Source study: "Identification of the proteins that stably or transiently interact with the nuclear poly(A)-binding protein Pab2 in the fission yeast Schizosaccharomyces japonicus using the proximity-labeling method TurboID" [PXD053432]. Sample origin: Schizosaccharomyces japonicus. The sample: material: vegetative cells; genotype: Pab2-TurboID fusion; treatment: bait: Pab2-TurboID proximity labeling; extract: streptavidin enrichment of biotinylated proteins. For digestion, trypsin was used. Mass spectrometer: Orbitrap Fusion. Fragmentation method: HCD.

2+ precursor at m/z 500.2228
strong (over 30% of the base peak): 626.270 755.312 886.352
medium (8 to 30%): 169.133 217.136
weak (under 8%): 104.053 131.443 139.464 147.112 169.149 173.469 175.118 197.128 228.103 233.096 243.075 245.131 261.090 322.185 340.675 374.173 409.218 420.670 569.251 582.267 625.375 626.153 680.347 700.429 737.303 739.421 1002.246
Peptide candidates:
1) LMEGC[Carbamidomethyl]SFR	firm
Modifications: carbamidomethylation on C5 | Molecular formula: C41H66N12O13S2 | Precursor mass error: -0.3 ppm | Share of listed intensity explained: 81% | Observed mass: 998.431 Da | Order taken from the database: none
What each peak is: y1 175.118 | y2 322.185 | y3 409.218 | y4 569.251 | y5 626.270 | y6 755.312 | y7 886.352 | b2 245.131 | b3 374.173 | y6-18 737.303 | a2 217.136 | ME-28 internal 233.096 | ME internal 261.090 | immonium M 104.053